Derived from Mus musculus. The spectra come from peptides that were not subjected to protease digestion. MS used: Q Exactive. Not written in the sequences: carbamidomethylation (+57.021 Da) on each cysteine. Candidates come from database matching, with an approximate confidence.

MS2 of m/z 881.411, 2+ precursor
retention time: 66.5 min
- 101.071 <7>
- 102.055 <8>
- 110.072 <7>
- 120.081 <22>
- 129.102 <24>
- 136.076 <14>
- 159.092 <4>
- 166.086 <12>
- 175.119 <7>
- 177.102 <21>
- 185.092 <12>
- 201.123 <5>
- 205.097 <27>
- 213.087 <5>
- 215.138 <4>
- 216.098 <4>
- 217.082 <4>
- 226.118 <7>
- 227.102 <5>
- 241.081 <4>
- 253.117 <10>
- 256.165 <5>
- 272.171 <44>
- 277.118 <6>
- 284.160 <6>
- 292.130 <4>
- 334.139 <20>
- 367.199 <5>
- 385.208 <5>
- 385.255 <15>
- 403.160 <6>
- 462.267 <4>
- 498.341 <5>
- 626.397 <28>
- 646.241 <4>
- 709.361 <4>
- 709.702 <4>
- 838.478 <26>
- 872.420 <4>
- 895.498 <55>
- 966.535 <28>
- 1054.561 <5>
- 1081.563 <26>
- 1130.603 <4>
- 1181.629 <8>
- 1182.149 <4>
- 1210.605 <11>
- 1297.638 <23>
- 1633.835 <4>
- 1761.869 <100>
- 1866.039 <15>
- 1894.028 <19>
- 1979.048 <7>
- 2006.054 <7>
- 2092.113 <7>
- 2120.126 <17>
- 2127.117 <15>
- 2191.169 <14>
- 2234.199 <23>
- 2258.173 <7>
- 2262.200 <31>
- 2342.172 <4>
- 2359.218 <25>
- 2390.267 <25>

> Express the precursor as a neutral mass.
M = (m/z − 1.00728) × 2 = 1760.807 Da.

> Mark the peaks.
175.119 = y1 | 272.171 = y2 | 385.255 = y3 | 498.341 = y4 | 626.397 = y6 | 838.478 = y8 | 895.498 = y9 | 966.535 = y10 | 1081.563 = y11 | 1210.605 = y12 | 1297.638 = y13 | 205.097 = b2 | 334.139 = b3 | 177.102 = a2 | 185.092 = internal PD-CO | 213.087 = internal PD | 217.082 = internal SE | 226.118 = internal AGP | 277.118 = internal FE | 102.055 = imm(E) | 120.081 = imm(F)

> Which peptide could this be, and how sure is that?
GFEMSEDAGPDGALLPR (confidence 99%)